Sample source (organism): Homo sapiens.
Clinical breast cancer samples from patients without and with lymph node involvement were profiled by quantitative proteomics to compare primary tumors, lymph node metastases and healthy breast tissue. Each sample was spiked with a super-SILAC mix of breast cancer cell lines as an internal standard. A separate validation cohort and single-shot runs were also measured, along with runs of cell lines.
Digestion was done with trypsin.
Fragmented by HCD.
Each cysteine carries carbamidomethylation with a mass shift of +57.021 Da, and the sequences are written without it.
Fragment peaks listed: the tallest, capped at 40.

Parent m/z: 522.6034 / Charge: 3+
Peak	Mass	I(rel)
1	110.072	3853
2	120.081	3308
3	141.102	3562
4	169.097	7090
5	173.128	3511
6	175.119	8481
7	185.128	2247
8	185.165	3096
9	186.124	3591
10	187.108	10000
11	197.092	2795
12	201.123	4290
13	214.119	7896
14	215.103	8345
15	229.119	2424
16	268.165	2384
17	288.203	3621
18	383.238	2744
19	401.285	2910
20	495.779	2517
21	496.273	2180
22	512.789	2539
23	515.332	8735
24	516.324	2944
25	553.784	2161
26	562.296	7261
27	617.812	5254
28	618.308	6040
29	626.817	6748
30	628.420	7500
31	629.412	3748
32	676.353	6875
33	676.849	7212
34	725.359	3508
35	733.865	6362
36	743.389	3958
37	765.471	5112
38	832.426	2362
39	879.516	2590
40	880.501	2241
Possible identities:
1. VN[+0.9840]VEDENHINIIR, 95%
Modifications: deamidation on N2
Formula: C66H108N20O24
Calculated mass: 1564.7845 Da
Bond coverage: 11 of 12
Organism: Homo sapiens
Neutral mass: 1564.788 Da
Order not shown by the fragments: D5-E6
Fragment assignments: 110.072: imm(H); 175.119: y1; 187.108: a2; 197.092: b2-H2O; 201.123: internal VE-CO; 215.103: b2; 229.119: internal VE; 288.203: y2; 383.238: y6++; 401.285: y3; 495.779: y8-H2O++; 496.273: y8-NH3++; 515.332: y4; 553.784: y9-NH3++; 562.296: y9++; 617.812: y10-H2O++; 618.308: y10-NH3++; 626.817: y10++; 628.420: y5; 676.353: y11++; 676.849: y11++ 13C; 725.359: y12-NH3++; 733.865: y12++; 765.471: y6; 879.516: y7